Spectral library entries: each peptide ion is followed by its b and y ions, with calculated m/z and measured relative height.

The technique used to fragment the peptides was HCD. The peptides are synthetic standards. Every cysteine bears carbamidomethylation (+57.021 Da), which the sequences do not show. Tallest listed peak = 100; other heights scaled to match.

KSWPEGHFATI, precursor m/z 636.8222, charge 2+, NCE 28
(132.102,22) [y1],
(216.134,15) [b2],
(233.150,61) [y2],
(402.214,42) [b3],
(411.698,69) [b7++],
(485.233,71) [b8++],
(520.751,100) [b9++],
(571.275,73) [b10++],
(628.309,20) [b5],
(645.336,14) [y6],
(822.389,38) [b7],
(871.431,98) [y8],
(969.458,16) [b8],
(1040.495,47) [b9],
(1057.510,46) [y9],
(1144.542,37) [y10]

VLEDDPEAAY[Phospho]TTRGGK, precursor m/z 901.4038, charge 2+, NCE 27
(147.113,2) [y1],
(213.160,26) [b2],
(261.156,7) [y3],
(342.202,10) [b3],
(417.257,2) [y4],
(457.229,9) [b4],
(502.732,2) [y9++],
(518.305,4) [y5],
(572.256,53) [b5],
(615.779,98) [y11++],
(619.352,13) [y6],
(673.293,36) [y12++],
(730.806,28) [y13++],
(795.328,37) [y14++],
(798.352,7) [b7],
(851.870,29) [y15++],
(862.382,22) [y7],
(869.389,16) [b8],
(933.419,23) [y8],
(940.426,8) [b9],
(1004.456,22) [y9],
(1133.499,8) [y10],
(1183.455,4) [b10],
(1230.551,100) [y11],
(1284.503,3) [b11],
(1345.578,9) [y12],
(1460.605,10) [y13],
(1589.648,2) [y14]

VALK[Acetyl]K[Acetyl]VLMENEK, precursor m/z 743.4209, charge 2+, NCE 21
(147.113,7) [y1],
(171.113,7) [b2],
(276.155,4) [y2],
(284.197,11) [b3],
(390.198,19) [y3],
(454.302,23) [b4],
(519.241,27) [y4],
(601.826,36) [y9++],
(624.408,29) [b5],
(650.281,45) [y5],
(658.368,100) [y10++],
(670.368,1) [b11++],
(693.887,18) [y11++],
(723.476,34) [b6],
(763.365,42) [y6],
(836.560,31) [b7],
(862.434,42) [y7],
(967.601,19) [b8],
(1032.539,49) [y8],
(1096.643,13) [b9],
(1202.645,19) [y9],
(1210.686,3) [b10],
(1315.729,8) [y10],
(1339.729,6) [b11]

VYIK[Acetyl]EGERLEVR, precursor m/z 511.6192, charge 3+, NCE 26
(263.139,11) [b2],
(274.187,4) [y2],
(429.743,3) [y7++],
(494.265,7) [y8++],
(579.317,29) [y9++],
(635.859,100) [y10++],
(717.391,41) [y11++]

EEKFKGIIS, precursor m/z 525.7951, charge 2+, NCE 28
(106.050,68) [y1],
(219.134,100) [y2],
(259.092,19) [b2],
(387.187,4) [b3],
(389.239,4) [y4],
(396.753,36) [y7++],
(416.732,4) [b7++],
(461.274,32) [y8++],
(473.274,38) [b8++],
(534.256,9) [b4],
(662.351,9) [b5],
(664.403,32) [y6],
(719.372,4) [b6],
(792.498,30) [y7],
(832.456,34) [b7]

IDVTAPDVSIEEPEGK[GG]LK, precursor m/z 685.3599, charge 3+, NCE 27
(147.113,3) [y1],
(229.118,38) [b2],
(260.197,5) [y2],
(328.187,11) [b3],
(393.229,30) [y6++],
(429.234,7) [b4],
(500.271,12) [b5],
(502.335,3) [y3],
(522.272,1) [y8++],
(559.356,10) [y4],
(578.814,2) [y9++],
(622.330,1) [y10++],
(671.864,2) [y11++],
(688.399,6) [y5],
(712.351,6) [b7],
(729.378,1) [y12++],
(777.904,100) [y13++],
(785.452,88) [y6],
(811.420,4) [b8],
(813.423,36) [y14++],
(863.947,21) [y15++],
(898.452,6) [b9],
(913.481,13) [y16++],
(914.494,28) [y7],
(970.994,7) [y17++],
(1011.536,1) [b10],
(1043.537,45) [y8],
(1140.578,2) [b11],
(1156.621,13) [y9],
(1243.653,29) [y10],
(1342.721,3) [y11],
(1457.748,3) [y12],
(1554.801,9) [y13]

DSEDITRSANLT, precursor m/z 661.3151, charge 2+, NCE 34
(120.066,30) [y1],
(203.066,29) [b2],
(233.150,19) [y2],
(332.109,15) [b3],
(447.136,32) [b4],
(488.223,3) [b9++],
(560.220,3) [b5],
(601.786,3) [b11++],
(661.363,100) [y6],
(762.410,49) [y7],
(817.369,9) [b7],
(875.495,17) [y8],
(975.438,22) [b9],
(990.521,24) [y9],
(1089.481,58) [b10],
(1119.564,7) [y10]

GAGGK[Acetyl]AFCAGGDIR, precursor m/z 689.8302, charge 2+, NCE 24
(129.066,2) [b2],
(175.119,9) [y1],
(186.087,2) [b3],
(243.109,5) [b4],
(288.203,47) [y2],
(403.230,4) [y3],
(413.214,41) [b5],
(460.251,8) [y4],
(484.251,33) [b6],
(517.273,34) [y5],
(568.779,13) [y10++],
(588.310,32) [y6],
(597.290,10) [y11++],
(625.801,28) [y12++],
(631.320,19) [b7],
(661.320,5) [y13++],
(748.341,64) [y7],
(791.350,9) [b8],
(862.388,9) [b9],
(895.409,89) [y8],
(919.409,3) [b10],
(966.446,100) [y9],
(976.431,1) [b11],
(1091.458,15) [b12],
(1136.552,6) [y10],
(1193.573,2) [y11],
(1204.542,2) [b13],
(1250.595,3) [y12]